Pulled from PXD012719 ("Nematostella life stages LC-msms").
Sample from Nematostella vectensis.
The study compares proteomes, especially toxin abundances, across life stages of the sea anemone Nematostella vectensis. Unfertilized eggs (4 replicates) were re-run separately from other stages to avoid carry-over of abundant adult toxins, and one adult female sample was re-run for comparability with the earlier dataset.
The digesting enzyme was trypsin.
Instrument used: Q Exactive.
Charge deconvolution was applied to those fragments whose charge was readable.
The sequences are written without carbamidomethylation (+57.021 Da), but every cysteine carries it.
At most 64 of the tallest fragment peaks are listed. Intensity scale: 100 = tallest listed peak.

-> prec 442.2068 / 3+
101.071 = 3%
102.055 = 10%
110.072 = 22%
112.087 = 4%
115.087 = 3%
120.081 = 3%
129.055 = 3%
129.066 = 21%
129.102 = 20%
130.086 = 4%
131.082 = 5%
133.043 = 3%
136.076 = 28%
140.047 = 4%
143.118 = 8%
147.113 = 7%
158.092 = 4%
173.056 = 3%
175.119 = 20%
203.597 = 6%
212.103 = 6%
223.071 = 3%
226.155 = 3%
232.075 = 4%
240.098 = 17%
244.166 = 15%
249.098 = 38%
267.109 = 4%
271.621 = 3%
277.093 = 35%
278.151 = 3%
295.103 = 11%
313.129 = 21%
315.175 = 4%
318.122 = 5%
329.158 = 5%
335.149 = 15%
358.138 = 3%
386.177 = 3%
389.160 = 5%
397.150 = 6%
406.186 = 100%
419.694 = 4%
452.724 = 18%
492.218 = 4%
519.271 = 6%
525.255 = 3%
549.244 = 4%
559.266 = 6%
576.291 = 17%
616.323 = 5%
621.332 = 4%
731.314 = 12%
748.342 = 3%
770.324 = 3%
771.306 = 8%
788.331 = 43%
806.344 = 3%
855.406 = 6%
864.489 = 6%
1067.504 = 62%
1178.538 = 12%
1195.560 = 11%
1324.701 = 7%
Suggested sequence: EQYRGDGIACR (secure, 99%)
Mods: only the fixed ones
Mass error: -0.3 ppm
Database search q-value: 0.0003
Organism: Nematostella vectensis
Order not shown by the fragments: G5-D6
Annotated peaks: 101.071 -> imm Q, 102.055 -> a1+, 112.087 -> imm R-NH3, 133.043 -> imm C(cam), 136.076 -> imm Y, 158.092 -> y1-NH3+, 173.056 -> int(GD), 175.119 -> y1+, 203.597 -> y3++, 232.075 -> int(AC), 240.098 -> b2-H2O+, 318.122 -> y2-NH3+, 329.158 -> int(RGD), 335.149 -> y2+, 386.177 -> int(RGDG), 389.160 -> y3-NH3+, 406.186 -> y3+, 452.724 -> y8++, 492.218 -> int(YRGD), 519.271 -> y4+, 525.255 -> y9-H2O++, 559.266 -> b4-H2O+, 576.291 -> y5+, 731.314 -> b6-H2O+, 748.342 -> y7+, 788.331 -> b7-H2O+, 806.344 -> b7+, 1067.504 -> y9+, 1178.538 -> y10-NH3+, 1195.560 -> y10+